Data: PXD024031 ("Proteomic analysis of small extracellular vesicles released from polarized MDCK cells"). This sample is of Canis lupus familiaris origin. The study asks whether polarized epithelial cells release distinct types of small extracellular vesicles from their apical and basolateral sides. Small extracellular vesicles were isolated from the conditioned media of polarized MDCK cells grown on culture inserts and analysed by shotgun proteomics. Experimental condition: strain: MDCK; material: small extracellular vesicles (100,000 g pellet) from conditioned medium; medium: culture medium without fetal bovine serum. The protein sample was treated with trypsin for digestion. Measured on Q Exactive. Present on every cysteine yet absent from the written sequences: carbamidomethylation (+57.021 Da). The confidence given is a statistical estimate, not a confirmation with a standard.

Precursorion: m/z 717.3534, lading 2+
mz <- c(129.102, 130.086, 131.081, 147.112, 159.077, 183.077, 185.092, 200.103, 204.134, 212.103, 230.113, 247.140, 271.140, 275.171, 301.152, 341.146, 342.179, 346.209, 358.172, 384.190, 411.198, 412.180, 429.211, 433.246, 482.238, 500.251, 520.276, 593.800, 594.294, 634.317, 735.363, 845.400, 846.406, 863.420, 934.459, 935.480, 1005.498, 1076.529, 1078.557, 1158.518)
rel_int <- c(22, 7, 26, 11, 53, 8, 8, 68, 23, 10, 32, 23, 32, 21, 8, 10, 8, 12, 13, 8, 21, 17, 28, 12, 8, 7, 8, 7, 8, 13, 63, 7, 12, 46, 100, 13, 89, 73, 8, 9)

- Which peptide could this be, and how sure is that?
  SAAQAAAQTNSSAAGK
Confidence in the match: high, 99%

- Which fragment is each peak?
  147.11 = y1, 204.13 = y2, 275.17 = y3, 346.21 = y4, 433.25 = y5, 520.28 = y6, 634.32 = y7, 735.36 = y8, 863.42 = y9, 934.46 = y10, 1005.50 = y11, 1076.53 = y12, 159.08 = b2, 230.11 = b3, 358.17 = b4, 429.21 = b5, 500.25 = b6, 129.10 = y1-H2O, 130.09 = y1-NH3, 845.40 = y9-H2O, 846.41 = y9-NH3, 593.80 = y13-H2O 2+, 594.29 = y13-NH3 2+, 212.10 = b3-H2O, 341.15 = b4-NH3, 411.20 = b5-H2O, 412.18 = b5-NH3, 482.24 = b6-H2O, 131.08 = a2, 200.10 = internal-AQ, 271.14 = internal-AAQ, 301.15 = internal-AQT, 342.18 = internal-AAQA

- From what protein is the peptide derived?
  SERPINE1 mRNA binding protein 1 (SERBP1, A0A8C0RZ75), residues 53 to 68.

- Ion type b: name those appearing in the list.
  b2, b3, b4, b5 and b6.

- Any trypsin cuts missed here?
  No missed sites.